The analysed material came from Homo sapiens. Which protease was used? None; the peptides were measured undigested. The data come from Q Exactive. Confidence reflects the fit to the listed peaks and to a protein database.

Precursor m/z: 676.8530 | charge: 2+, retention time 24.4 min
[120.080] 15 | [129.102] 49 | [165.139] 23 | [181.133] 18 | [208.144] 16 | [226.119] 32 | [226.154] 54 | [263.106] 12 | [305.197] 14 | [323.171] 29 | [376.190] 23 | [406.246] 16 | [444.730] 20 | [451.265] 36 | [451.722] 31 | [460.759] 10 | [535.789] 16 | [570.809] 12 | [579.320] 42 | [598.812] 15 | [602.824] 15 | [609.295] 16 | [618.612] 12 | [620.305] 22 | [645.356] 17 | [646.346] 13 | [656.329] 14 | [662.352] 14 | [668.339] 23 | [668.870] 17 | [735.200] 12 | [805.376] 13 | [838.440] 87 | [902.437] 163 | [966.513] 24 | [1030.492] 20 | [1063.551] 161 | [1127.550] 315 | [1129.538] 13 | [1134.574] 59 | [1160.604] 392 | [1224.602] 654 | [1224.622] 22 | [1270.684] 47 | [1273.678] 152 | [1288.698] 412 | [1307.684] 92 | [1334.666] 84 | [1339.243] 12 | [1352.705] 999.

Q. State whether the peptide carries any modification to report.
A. Yes, list oxidation on M9.

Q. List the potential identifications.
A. KPPQPPARM[Oxidation]DSL
Confidence: confident, 99%

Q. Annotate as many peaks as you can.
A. y7 (805.376) | y8 (902.437) | y8++ (451.722) | y9 (1030.492) | y10 (1127.550) | y11 (1224.602) | b2 (226.154) | b4 (451.265) | b10 (1134.574) | y8-CH4SO (838.440) | y10-CH4SO (1063.551) | y11-CH4SO (1160.604) | b2-H2O (208.144) | b3-H2O (305.197) | precursor-NH3++ (668.339) | int PPQ (323.171)

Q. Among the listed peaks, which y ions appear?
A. y7, y8, y9, y10 and y11.

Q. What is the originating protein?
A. Eukaryotic translation initiation factor 3 subunit H (EIF3H, O15372), residues 306 to 317.

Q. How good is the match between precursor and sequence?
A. The expected m/z is 676.8532, making the error -0.3 ppm.

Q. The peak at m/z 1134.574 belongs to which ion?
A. m/z 1134.574, ion b10, the first 10 residues (KPPQPPARMD), charge 1+.